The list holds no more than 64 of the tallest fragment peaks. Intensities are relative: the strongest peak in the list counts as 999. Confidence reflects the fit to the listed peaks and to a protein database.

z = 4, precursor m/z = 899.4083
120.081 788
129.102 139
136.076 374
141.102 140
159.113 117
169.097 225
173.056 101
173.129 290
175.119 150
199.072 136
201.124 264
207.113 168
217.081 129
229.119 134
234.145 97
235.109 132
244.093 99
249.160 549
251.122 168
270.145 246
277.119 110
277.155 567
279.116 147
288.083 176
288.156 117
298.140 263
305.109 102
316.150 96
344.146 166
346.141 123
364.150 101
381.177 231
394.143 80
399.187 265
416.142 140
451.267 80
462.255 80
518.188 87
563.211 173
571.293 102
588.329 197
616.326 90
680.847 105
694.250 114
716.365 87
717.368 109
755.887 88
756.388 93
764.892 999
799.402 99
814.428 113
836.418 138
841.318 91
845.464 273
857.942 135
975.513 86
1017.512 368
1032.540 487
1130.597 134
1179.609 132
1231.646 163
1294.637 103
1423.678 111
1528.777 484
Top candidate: DGDQFMFMDTESFESISVPAETIGDKEHYLR [99%]
Formula: C157H232N38O55S2
Mass error: +2.1 ppm
Intensity explained: 80%
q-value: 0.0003
Protein match: Elongation factor P (efp, Q73P31)
Protein's organism: Treponema denticola
Residues the ladder does not order: D1-G2, M8-I16, G24-D25, Y29-L30
Ions assigned:
- 120.081: immonium F
- 136.076: immonium Y
- 141.102: internal PA-CO
- 169.097: internal PA
- 173.056: b2
- 173.129: internal SI-CO
- 175.119: y1
- 199.072: internal DT-H2O
- 201.124: internal SI
- 207.113: internal SF-CO
- 217.081: internal DT
- 235.109: internal SF
- 244.093: internal DQ
- 249.160: internal YL-CO
- 251.122: internal FM-CO
- 270.145: internal SIS-H2O
- 277.119: internal FE
- 277.155: internal YL
- 279.116: internal FM
- 288.083: b3
- 288.156: internal SIS
- 298.140: internal PAE
- 346.141: internal ESF-H2O
- 364.150: internal ESF
- 394.143: internal FMD
- 399.187: internal PAET
- 416.142: b4
- 451.267: y3
- 563.211: b5
- 588.329: y4
- 616.326: y10^2
- 680.847: y11^2
- 694.250: b6
- 716.365: y12^2
- 717.368: y5
- 755.887: y13-H2O^2
- 756.388: y13-H2O^2 isotope
- 764.892: y13^2
- 814.428: y14^2
- 841.318: b7
- 845.464: y6
- 857.942: y15^2
- 1017.512: y8
- 1130.597: y9
- 1231.646: y10
- 1528.777: y13

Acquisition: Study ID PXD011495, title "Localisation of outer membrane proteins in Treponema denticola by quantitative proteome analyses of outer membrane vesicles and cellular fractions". Sample source (organism): Treponema denticola ATCC 35405. Experimental condition: strain: ATCC 35405. The enzyme used for digestion was trypsin. MS instrument: Q Exactive | fragmentation: HCD.